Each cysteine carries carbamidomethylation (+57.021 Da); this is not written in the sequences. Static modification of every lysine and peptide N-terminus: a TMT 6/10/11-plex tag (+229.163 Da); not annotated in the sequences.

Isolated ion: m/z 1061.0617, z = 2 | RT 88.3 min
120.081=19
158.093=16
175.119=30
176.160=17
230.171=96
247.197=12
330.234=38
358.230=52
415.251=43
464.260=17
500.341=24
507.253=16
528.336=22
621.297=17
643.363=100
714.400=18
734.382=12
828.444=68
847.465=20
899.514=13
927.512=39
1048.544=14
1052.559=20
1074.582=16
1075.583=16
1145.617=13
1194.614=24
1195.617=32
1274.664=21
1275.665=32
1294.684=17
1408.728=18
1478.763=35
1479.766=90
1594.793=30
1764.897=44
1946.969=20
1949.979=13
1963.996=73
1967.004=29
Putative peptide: QGLDANVFAEIINSSTGR
Match confidence: high, 99%
Elemental formula: C88[13C]4H150N25[15N]O31
Mass error: +1.1 ppm
Intensity explained: 68%
Cleavages seen: 14 of 17
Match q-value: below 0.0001
Precursor neutral mass: 2120.109 Da
Fragment ions: immonium F at 120.081, y1-NH3 at 158.093, y1 at 175.119, tag ion at 230.171, a1 at 330.234, b1 at 358.230, b2 at 415.251, a3 at 500.341, y5 at 507.253, b3 at 528.336, y6 at 621.297, b4 at 643.363, b5 at 714.400, y7 at 734.382, b6 at 828.444, y8 at 847.465, a7 at 899.514, b7 at 927.512, parent-NH3^2 at 1052.559, b8 at 1074.582, b8 isotope at 1075.583, b9 at 1145.617, y11 at 1194.614, y11 isotope at 1195.617, b10 at 1274.664, y12-H2O at 1275.665, y14 at 1478.763

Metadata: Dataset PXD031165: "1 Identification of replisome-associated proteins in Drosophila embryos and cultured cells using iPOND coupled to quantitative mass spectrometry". The sample material stems from Drosophila melanogaster. Recorded for this sample: extract: iPOND streptavidin pull-down of EdU-labelled nascent chromatin; multiplexed conditions: EdU pulse and thymidine chase replicates. The peptides come from proteins digested with trypsin. Method used for fragmentation: HCD.